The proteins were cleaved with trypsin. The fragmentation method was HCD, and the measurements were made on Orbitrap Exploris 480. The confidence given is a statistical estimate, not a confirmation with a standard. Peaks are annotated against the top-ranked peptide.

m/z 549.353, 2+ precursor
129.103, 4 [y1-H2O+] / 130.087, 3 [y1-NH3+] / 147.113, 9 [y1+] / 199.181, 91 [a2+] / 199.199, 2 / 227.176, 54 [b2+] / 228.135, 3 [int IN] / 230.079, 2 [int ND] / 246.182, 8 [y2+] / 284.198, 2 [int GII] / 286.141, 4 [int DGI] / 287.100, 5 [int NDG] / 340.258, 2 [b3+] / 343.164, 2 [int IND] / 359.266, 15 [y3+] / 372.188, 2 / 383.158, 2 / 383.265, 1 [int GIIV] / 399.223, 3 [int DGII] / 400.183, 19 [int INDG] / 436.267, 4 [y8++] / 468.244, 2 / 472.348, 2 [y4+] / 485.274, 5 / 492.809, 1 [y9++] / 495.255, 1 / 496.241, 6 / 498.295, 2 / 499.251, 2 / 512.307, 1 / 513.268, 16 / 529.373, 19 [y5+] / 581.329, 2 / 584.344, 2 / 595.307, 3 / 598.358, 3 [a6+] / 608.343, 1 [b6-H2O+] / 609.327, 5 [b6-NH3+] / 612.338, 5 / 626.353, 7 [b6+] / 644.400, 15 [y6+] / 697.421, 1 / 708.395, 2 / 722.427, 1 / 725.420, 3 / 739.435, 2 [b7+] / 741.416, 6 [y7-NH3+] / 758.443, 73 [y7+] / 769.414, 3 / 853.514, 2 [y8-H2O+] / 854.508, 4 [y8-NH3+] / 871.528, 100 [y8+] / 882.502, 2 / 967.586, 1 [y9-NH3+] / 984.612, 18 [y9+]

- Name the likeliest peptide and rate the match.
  {"LLINDGIIVK": 0.99}

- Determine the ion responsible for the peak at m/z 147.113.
  Ion y1+ is the peak at m/z 147.113: the last residue (K), charge 1+.

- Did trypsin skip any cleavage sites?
  No.

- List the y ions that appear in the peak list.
  y1, y2, y3, y4, y5, y6, y7, y8 and y9.

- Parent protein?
  Large ribosomal subunit protein eL19 (rpl19e, Q6LXD5, Methanococcus maripaludis), residues 42 to 51.